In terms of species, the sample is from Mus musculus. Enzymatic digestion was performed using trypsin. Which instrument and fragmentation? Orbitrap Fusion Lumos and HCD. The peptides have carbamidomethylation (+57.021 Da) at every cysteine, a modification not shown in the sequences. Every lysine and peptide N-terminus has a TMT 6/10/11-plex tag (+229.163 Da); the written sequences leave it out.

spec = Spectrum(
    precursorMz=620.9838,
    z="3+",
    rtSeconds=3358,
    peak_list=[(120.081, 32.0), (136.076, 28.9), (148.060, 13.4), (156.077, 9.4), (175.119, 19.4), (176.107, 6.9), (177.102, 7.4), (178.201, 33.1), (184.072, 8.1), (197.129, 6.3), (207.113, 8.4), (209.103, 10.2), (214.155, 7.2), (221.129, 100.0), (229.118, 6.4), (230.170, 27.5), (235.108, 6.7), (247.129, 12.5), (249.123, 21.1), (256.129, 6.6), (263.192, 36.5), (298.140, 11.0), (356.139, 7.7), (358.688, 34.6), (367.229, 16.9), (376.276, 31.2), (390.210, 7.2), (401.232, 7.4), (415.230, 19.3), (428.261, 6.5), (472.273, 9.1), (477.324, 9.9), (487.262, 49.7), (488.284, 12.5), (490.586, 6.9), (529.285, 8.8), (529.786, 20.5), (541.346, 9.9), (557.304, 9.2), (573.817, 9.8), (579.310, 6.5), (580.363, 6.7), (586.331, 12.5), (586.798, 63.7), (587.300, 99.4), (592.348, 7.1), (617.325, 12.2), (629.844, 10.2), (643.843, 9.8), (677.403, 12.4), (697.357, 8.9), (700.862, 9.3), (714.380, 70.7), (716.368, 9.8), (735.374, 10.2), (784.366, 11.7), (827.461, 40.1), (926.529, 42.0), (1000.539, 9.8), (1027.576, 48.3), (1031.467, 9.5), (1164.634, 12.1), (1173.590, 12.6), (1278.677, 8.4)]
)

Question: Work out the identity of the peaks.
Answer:
148.060 → y_1+ +E
247.129 → y_2+ +V
367.229 → b_1+ +H
716.368 → b_4+ +PHD
358.688 → b_4++
415.230 → b_5++ +I
529.285 → b_7++ +ID
586.798 → b_8++ +D
229.118 → y_2-H2O+
230.170 → cleaved tag

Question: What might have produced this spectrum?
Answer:
  HPHDIIDDINSGAVE (99%)

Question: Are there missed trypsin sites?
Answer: There are none.

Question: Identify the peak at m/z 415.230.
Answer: You are looking at b_5++ at m/z 415.230, which corresponds to the first 5 residues (HPHDI), charge 2+.

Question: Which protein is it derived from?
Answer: Large ribosomal subunit protein uL11 (Rpl12, P35979), residues 147 to 161.

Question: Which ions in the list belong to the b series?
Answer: b1, b4, b5, b7 and b8.